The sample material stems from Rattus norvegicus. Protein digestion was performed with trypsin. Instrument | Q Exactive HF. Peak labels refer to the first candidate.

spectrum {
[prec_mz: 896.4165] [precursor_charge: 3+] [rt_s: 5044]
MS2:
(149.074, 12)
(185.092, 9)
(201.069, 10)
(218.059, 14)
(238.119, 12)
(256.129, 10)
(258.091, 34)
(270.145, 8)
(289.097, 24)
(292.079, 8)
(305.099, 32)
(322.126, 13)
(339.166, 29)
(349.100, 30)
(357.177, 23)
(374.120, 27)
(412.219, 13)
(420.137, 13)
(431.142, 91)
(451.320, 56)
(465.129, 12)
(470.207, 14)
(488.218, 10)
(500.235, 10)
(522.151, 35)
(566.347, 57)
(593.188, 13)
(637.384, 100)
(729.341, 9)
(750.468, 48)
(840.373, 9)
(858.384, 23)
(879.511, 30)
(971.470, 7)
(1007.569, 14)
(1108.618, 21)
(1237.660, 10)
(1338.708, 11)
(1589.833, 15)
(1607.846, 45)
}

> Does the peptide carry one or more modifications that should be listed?
Reportable modification: yes; acetylation on the N-terminus, carbamidomethylation on C3 and a TMTpro tag on K22.

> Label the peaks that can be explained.
185.092 [PS internal]; 218.059 [C[Carbamidomethyl]G internal]; 238.119 [APS-H2O internal]; 256.129 [APS internal]; 270.145 [PAT internal]; 289.097 [C[Carbamidomethyl]GA internal]; 292.079 [MC[Carbamidomethyl] internal]; 305.099 [b2+]; 349.100 [MC[Carbamidomethyl]G internal]; 357.177 [PSAT internal]; 420.137 [MC[Carbamidomethyl]GA internal]; 451.320 [y1+]; 465.129 [b3+]; 488.218 [PSATM internal]; 500.235 [PATTE internal]; 522.151 [b4+]; 566.347 [y2+]; 593.188 [b5+]; 637.384 [y3+]; 750.468 [y4+]; 879.511 [y5+]; 1007.569 [y6+]; 1108.618 [y7+]; 1237.660 [y8+]; 1338.708 [y9+]; 1589.833 [y12-H2O+]; 1607.846 [y12+]

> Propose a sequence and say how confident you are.
[Acetyl]-MMC[Carbamidomethyl]GAPSATMPATTETQEIADK[TMTpro]
Estimated confidence: 0.99
Could also be: none

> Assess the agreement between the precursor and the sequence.
Taking 896.4167 as the calculated m/z, the error equals -0.2 ppm.